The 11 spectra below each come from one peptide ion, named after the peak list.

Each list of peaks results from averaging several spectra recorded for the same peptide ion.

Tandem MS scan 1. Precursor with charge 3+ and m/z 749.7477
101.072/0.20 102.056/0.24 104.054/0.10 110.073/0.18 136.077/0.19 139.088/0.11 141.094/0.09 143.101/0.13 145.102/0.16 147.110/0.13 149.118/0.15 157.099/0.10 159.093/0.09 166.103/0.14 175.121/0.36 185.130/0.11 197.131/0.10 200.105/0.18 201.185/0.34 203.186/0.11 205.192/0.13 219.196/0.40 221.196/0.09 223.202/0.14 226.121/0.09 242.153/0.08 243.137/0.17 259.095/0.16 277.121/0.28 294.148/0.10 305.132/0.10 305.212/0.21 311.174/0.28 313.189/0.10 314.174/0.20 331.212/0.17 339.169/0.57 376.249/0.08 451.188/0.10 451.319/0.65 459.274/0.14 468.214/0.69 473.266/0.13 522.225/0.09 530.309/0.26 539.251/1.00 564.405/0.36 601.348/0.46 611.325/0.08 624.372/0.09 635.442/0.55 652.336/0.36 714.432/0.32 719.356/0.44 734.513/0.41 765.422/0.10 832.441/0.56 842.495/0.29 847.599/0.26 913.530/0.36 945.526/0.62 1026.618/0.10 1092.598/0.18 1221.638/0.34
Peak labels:
m/z 945.526: b6
m/z 832.441: b5
m/z 601.348: y6
m/z 719.356: b4
m/z 175.121: y1
m/z 913.530: y9
m/z 1221.638: b8
m/z 714.432: y7
m/z 842.495: y8
m/z 530.309: y5
m/z 102.056: Imm-E
m/z 305.212: tag ion
m/z 314.174: internal EIA
m/z 101.072: Imm-Q
m/z 1092.598: b7
m/z 331.212: y3
m/z 459.274: y4
m/z 313.189: internal IAQ
m/z 1026.618: y10
Suggested sequence: [iTRAQ8plex]-PSDDILFEIAQLAAQGVR
How sure: 99%

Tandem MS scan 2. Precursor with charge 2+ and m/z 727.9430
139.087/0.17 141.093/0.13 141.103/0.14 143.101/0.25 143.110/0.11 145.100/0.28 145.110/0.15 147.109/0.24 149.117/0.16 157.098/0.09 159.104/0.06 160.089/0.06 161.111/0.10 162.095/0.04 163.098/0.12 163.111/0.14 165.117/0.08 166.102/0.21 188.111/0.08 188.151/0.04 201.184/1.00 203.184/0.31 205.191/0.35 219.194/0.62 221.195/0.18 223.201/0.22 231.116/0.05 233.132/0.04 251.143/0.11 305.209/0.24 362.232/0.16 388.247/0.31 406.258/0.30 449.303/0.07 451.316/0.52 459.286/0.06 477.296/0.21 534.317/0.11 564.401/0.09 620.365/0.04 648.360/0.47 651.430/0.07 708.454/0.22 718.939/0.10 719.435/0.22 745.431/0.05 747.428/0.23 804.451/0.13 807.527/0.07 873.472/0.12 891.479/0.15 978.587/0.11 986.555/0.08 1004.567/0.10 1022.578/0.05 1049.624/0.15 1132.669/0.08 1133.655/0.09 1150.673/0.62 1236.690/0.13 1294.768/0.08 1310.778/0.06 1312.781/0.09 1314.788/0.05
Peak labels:
m/z 451.316: y1
m/z 648.360: b4
m/z 406.258: b1
m/z 305.209: tag ion
m/z 747.428: b5
m/z 708.454: y4
m/z 719.435: precursor-NH3^2+
m/z 477.296: b2
m/z 1049.624: y8
m/z 891.479: b7
m/z 804.451: b6
m/z 873.472: b7-H2O
m/z 534.317: b3
m/z 978.587: y7
m/z 1004.567: b8
m/z 718.939: precursor-H2O^2+
m/z 564.401: y2
m/z 986.555: b8-H2O
m/z 807.527: y5
m/z 651.430: y3
m/z 449.303: a2
m/z 459.286: b2-H2O
m/z 620.365: a4
Suggested sequence: [iTRAQ8plex]-TAGNVGSLK[iTRAQ8plex]
How sure: 99%

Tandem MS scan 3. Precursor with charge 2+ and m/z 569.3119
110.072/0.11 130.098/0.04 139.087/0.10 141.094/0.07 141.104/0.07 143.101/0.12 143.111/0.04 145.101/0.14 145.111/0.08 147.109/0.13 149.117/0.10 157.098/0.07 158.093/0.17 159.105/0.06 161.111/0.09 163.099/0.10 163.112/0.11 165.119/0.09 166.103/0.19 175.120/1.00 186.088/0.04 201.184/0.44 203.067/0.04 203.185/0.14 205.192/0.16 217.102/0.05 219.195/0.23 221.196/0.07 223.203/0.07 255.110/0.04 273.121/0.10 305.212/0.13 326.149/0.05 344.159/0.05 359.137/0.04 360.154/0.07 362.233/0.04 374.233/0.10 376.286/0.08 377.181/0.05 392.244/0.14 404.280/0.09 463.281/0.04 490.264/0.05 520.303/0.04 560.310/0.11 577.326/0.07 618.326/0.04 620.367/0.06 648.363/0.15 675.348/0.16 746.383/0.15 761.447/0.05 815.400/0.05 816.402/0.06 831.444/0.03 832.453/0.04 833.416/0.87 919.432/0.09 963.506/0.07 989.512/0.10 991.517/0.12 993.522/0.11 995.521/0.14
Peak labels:
m/z 175.120: y1
m/z 158.093: y1-NH3
m/z 675.348: y7
m/z 648.363: b5
m/z 746.383: y8
m/z 392.244: b1
m/z 305.212: tag ion
m/z 560.310: precursor-H2O^2+
m/z 273.121: y2-NH3
m/z 360.154: y3-NH3
m/z 577.326: b4
m/z 963.506: b8
m/z 620.367: a5
m/z 761.447: b6
m/z 377.181: y3
m/z 490.264: y4
m/z 618.326: y6
m/z 463.281: b2
m/z 520.303: b3
m/z 186.088: internal AGG
Suggested sequence: [iTRAQ8plex]-SAGGALSDR
How sure: 99%

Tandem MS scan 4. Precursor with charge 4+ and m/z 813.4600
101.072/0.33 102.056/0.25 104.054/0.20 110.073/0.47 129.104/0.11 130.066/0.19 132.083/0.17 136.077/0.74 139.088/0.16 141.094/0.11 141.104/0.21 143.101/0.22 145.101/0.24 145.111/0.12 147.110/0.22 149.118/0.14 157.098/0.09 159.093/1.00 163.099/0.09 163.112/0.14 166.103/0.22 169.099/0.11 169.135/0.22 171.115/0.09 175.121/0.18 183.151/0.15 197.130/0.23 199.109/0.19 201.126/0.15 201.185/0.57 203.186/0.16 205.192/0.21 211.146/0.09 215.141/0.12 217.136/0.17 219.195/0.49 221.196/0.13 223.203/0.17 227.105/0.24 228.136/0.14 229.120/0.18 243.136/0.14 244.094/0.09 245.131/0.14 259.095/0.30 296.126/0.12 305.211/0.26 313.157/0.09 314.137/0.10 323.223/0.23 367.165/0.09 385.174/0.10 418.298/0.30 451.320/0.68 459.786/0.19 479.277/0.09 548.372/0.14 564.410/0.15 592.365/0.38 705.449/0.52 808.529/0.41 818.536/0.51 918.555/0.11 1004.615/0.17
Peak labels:
m/z 159.093: Imm-W
m/z 451.320: y1
m/z 705.449: b4
m/z 818.536: b5
m/z 808.529: y4
m/z 592.365: b3
m/z 101.072: Imm-Q
m/z 305.211: tag ion
m/z 102.056: Imm-E
m/z 1004.615: b6
m/z 564.410: y2
m/z 296.126: internal PES-H2O
m/z 385.174: internal PESA
m/z 314.137: internal PES
m/z 479.277: b2
Suggested sequence: [iTRAQ8plex]-SSLIIWPESAITDLEINQQPFLK[iTRAQ8plex]
How sure: 90%

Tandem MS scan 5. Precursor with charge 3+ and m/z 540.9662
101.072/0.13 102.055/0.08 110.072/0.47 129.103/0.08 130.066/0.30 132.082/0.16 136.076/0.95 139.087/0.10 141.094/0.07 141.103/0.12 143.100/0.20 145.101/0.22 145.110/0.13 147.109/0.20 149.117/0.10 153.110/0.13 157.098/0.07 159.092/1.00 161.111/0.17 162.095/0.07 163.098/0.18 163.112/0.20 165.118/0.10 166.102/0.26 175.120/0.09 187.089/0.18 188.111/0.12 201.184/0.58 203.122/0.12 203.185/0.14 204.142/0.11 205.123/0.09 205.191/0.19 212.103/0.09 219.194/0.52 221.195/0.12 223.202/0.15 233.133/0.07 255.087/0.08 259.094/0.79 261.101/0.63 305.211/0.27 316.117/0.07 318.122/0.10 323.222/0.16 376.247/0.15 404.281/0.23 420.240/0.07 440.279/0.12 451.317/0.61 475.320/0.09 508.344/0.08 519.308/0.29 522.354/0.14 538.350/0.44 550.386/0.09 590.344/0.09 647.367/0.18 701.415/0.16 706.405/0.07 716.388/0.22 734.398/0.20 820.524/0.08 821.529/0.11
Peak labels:
m/z 159.092: Imm-W
m/z 136.076: Imm-Y
m/z 451.317: y1
m/z 538.350: y2
m/z 519.308: b2
m/z 305.211: tag ion
m/z 404.281: b1
m/z 716.388: b5-H2O
m/z 734.398: b5
m/z 647.367: b4
m/z 701.415: y3
m/z 590.344: b3
m/z 706.405: a5
Suggested sequence: [iTRAQ8plex]-VDAGSWYSK[iTRAQ8plex]
How sure: 99%

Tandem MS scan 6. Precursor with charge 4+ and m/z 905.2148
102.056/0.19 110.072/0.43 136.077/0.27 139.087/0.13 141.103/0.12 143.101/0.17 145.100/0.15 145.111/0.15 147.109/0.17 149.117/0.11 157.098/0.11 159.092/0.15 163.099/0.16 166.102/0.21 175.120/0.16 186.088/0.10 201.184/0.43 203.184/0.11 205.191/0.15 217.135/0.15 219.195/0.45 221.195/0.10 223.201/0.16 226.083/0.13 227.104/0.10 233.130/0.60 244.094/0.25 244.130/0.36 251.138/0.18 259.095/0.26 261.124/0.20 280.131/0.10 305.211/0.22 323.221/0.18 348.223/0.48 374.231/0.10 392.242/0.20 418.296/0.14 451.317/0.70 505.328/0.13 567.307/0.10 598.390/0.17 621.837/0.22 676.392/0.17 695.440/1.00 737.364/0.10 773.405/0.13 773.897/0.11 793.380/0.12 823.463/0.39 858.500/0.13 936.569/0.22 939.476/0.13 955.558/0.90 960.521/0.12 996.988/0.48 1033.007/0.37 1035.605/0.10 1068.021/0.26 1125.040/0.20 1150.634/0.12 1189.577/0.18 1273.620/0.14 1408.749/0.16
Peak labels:
m/z 695.440: y3
m/z 955.558: y5
m/z 451.317: y1
m/z 233.130: internal PY-CO
m/z 996.988: b16^2+
m/z 348.223: y3^2+
m/z 110.072: Imm-H
m/z 823.463: b6
m/z 136.077: Imm-Y
m/z 1068.021: b18^2+
m/z 259.095: internal EE
m/z 244.094: internal QD
m/z 936.569: b7
m/z 305.211: tag ion
m/z 261.124: internal PY
m/z 1125.040: b19^2+
m/z 392.242: b1
m/z 102.056: Imm-E
m/z 1189.577: b20^2+
m/z 598.390: y2
m/z 676.392: b5
m/z 1408.749: b11
m/z 1273.620: b22-H2O^2+
m/z 858.500: y4
m/z 505.328: b2
m/z 939.476: b15^2+
m/z 773.405: b12^2+
m/z 1150.634: b9
m/z 773.897: b12^2+ isotope
m/z 186.088: internal GQ
m/z 1035.605: b8
m/z 737.364: y17^3+
Suggested sequence: [iTRAQ8plex]-SIGGGFIVDEEHFGQDAANEVSVPYPFK[iTRAQ8plex]
How sure: 99%

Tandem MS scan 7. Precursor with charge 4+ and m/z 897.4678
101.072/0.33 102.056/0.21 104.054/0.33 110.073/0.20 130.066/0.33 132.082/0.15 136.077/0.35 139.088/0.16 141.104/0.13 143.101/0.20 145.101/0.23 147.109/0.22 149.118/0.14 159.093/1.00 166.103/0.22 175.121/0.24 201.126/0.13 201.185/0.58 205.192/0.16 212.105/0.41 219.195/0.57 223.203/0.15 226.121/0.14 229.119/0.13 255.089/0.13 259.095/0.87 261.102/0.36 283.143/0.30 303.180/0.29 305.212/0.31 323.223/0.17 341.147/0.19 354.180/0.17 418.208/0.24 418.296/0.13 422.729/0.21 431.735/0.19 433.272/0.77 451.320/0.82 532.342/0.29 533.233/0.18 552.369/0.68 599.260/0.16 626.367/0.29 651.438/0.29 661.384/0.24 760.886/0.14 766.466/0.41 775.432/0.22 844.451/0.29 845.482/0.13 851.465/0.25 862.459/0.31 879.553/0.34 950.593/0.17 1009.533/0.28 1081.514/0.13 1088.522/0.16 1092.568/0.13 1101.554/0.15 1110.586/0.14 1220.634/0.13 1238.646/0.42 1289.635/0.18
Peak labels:
m/z 159.093: Imm-W
m/z 451.320: y1
m/z 433.272: b1
m/z 552.369: y2
m/z 1238.646: b8
m/z 766.466: y4
m/z 212.105: internal PN
m/z 879.553: y5
m/z 101.072: Imm-Q
m/z 104.054: Imm-M
m/z 862.459: b5
m/z 305.212: tag ion
m/z 283.143: internal PNA
m/z 532.342: b2
m/z 651.438: y3
m/z 844.451: b5-H2O
m/z 1009.533: b6
m/z 661.384: b3
m/z 775.432: b4
m/z 102.056: Imm-E
m/z 950.593: y6
m/z 354.180: internal PNAA
m/z 599.260: internal PNAAMN
m/z 226.121: internal QP
m/z 1110.586: b7
m/z 229.119: internal VE
m/z 201.126: internal VT
m/z 1092.568: b7-H2O
m/z 1220.634: b8-H2O
Suggested sequence: [iTRAQ8plex]-QVENSFTQPNAAMNIQMLEWALDVTK[iTRAQ8plex]
How sure: 99%

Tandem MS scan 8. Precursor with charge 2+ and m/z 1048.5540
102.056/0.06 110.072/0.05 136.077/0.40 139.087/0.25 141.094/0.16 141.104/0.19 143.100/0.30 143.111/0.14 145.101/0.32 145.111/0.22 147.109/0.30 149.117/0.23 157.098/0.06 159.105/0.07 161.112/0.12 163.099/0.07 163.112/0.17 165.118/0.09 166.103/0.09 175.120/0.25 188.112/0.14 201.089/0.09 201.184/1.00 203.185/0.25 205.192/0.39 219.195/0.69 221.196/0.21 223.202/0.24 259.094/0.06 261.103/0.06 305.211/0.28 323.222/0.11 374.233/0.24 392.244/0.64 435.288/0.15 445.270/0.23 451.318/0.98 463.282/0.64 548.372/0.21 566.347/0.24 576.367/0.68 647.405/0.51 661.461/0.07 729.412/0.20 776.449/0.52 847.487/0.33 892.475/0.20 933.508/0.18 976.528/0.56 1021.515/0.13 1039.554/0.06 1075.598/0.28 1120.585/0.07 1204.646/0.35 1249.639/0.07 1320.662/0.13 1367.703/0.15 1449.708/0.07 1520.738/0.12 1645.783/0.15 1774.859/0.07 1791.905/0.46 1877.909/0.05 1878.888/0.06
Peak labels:
m/z 451.318: y1
m/z 576.367: b3
m/z 463.282: b2
m/z 392.244: b1
m/z 976.528: b7
m/z 776.449: b5
m/z 647.405: b4
m/z 136.077: Imm-Y
m/z 1204.646: b9
m/z 847.487: b6
m/z 305.211: tag ion
m/z 1075.598: b8
m/z 566.347: y2
m/z 445.270: b2-H2O
m/z 548.372: a3
m/z 729.412: y3
m/z 892.475: y4
m/z 435.288: a2
m/z 1645.783: b12
m/z 1367.703: b10
m/z 1021.515: y5
m/z 1320.662: y8
m/z 1520.738: y10
m/z 201.089: internal AE
m/z 1449.708: y9
m/z 1120.585: y6
m/z 1249.639: y7
m/z 1039.554: precursor-H2O^2+
m/z 102.056: Imm-E
Suggested sequence: [iTRAQ8plex]-SALAEAEVEYYDK[iTRAQ8plex]
How sure: 99%

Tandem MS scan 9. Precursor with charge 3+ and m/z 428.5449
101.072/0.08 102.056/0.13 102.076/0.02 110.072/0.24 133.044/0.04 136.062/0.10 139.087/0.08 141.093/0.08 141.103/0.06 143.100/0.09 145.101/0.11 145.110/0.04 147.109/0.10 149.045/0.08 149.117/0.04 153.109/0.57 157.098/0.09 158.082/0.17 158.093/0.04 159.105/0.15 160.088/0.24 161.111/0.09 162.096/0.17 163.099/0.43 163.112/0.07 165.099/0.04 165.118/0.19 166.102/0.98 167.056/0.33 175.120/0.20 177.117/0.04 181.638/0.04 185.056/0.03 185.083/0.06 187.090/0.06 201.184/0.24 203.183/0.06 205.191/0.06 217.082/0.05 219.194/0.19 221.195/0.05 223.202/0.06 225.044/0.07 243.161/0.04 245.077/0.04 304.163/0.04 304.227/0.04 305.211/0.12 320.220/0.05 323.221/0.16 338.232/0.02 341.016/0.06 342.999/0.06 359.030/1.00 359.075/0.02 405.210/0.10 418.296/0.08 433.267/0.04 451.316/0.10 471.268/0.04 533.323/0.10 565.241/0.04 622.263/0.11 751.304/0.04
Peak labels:
m/z 175.120: y1
m/z 102.056: Imm-E
m/z 305.211: tag ion
m/z 622.263: y5
m/z 533.323: b2
m/z 405.210: y3
m/z 418.296: b1
m/z 158.093: y1-NH3
m/z 304.163: y2
m/z 565.241: y4
m/z 751.304: y6
m/z 133.044: Imm-C(cam)
Suggested sequence: [iTRAQ8plex]-LDEGC[Carbamidomethyl]TER
How sure: 90%

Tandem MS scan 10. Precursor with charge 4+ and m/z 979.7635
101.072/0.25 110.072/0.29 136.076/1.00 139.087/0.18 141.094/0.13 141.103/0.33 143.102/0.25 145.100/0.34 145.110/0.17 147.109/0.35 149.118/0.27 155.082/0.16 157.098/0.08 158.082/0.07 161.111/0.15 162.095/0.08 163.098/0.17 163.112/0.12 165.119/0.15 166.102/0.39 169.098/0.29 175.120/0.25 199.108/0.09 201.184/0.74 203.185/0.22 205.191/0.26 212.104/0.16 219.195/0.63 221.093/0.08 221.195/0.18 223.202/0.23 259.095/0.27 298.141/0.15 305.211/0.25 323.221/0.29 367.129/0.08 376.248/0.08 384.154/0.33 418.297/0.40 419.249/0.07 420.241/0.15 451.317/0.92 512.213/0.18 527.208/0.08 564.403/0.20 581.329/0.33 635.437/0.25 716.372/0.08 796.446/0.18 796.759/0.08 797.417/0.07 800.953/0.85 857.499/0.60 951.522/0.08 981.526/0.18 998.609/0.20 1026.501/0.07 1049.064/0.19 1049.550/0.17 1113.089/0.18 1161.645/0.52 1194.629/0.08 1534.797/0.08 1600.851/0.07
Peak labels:
m/z 136.076: Imm-Y
m/z 451.317: y1
m/z 800.953: b9^2+
m/z 857.499: b10^2+
m/z 1161.645: y8
m/z 384.154: internal YYG
m/z 581.329: y8^2+
m/z 305.211: tag ion
m/z 101.072: Imm-Q
m/z 635.437: y3
m/z 998.609: b3
m/z 564.403: y2
m/z 1049.064: b14^2+
m/z 512.213: internal QYYG
m/z 1113.089: b15^2+
m/z 1049.550: b14^2+ isotope
m/z 298.141: internal PAE
m/z 527.208: internal PAEND
m/z 1194.629: b16^2+
m/z 419.249: b1
Suggested sequence: [iTRAQ8plex]-NK[iTRAQ8plex]FPAFTGELPNGDQYYGFPAENDALK[iTRAQ8plex]
How sure: 90%

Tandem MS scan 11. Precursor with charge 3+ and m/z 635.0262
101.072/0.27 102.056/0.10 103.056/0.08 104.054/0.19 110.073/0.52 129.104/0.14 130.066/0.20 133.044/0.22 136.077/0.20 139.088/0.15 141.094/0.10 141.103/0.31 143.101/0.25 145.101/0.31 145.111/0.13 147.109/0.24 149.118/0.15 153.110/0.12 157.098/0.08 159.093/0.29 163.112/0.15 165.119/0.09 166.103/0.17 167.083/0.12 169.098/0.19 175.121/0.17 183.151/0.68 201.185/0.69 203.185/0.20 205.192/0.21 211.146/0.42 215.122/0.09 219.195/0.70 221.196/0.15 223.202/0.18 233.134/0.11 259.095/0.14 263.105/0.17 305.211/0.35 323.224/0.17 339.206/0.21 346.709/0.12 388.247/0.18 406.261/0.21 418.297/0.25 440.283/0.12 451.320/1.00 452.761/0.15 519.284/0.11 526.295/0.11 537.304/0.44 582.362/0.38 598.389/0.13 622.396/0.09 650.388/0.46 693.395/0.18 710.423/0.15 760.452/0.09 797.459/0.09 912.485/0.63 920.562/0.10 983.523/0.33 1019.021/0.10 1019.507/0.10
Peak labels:
m/z 451.320: y1
m/z 912.485: b5
m/z 650.388: b3
m/z 537.304: b2
m/z 582.362: y2
m/z 305.211: tag ion
m/z 983.523: b6
m/z 101.072: Imm-Q
m/z 339.206: internal PLQ
m/z 406.261: b1
m/z 104.054: Imm-M
m/z 693.395: y3-NH3
m/z 710.423: y3
m/z 920.562: y5
m/z 622.396: a3
m/z 797.459: b4
Suggested sequence: [iTRAQ8plex]-TMLFDAPLQMK[iTRAQ8plex]
How sure: 99%

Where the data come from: The sample was prepared from Escherichia coli. Fragmentation was done with HCD.